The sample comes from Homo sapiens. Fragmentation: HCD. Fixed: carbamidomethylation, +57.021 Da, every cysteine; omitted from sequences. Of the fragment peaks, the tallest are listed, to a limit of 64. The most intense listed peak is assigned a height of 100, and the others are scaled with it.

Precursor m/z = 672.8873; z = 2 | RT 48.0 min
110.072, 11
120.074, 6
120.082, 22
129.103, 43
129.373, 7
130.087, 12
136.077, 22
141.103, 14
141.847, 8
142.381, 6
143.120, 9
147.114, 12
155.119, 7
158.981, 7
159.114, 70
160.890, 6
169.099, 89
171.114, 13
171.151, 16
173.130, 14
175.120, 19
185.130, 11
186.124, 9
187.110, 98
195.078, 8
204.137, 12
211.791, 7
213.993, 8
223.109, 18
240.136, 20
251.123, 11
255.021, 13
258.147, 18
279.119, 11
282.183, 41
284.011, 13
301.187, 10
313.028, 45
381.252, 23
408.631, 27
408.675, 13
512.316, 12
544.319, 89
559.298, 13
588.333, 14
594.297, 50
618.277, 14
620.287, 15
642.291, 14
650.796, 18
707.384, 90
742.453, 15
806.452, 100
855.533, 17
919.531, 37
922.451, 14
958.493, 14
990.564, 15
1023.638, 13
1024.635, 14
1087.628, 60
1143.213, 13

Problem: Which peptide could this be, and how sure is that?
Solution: SVAPALVITM[Oxidation]AAGK - 0.99

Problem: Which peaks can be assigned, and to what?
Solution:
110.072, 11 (?)
120.074, 6 (?)
120.082, 22 (?)
129.103, 43 (y1-H2O)
129.373, 7 (?)
130.087, 12 (y1-NH3)
136.077, 22 (?)
141.103, 14 (?)
141.847, 8 (?)
142.381, 6 (?)
143.120, 9 (VA-CO internal)
147.114, 12 (y1)
155.119, 7 (?)
158.981, 7 (?)
159.114, 70 (a2)
160.890, 6 (?)
169.099, 89 (b2-H2O)
171.114, 13 (VA internal)
171.151, 16 (?)
173.130, 14 (?)
175.120, 19 (?)
185.130, 11 (AL internal)
186.124, 9 (y2-H2O)
187.110, 98 (b2)
195.078, 8 (?)
204.137, 12 (y2)
211.791, 7 (?)
213.993, 8 (?)
223.109, 18 (?)
240.136, 20 (b3-H2O)
251.123, 11 (?)
255.021, 13 (?)
258.147, 18 (b3)
279.119, 11 (?)
282.183, 41 (PAL internal)
284.011, 13 (?)
301.187, 10 (?)
313.028, 45 (?)
381.252, 23 (PALV internal)
408.631, 27 (?)
408.675, 13 (?)
512.316, 12 (y11-CH4SO^2+)
544.319, 89 (y11^2+)
559.298, 13 (?)
588.333, 14 (?)
594.297, 50 (y6)
618.277, 14 (?)
620.287, 15 (?)
642.291, 14 (?)
650.796, 18 (?)
707.384, 90 (y7)
742.453, 15 (y8-CH4SO)
806.452, 100 (y8)
855.533, 17 (y9-CH4SO)
919.531, 37 (y9)
922.451, 14 (?)
958.493, 14 (?)
990.564, 15 (?)
1023.638, 13 (?)
1024.635, 14 (?)
1087.628, 60 (y11)
1143.213, 13 (?)

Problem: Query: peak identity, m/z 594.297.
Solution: m/z 594.297 corresponds to y6, i.e. the last 6 residues (TMAAGK), charge 1+.

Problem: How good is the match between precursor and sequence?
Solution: Calculation gives m/z 672.8814, hence an error of +8.7 ppm.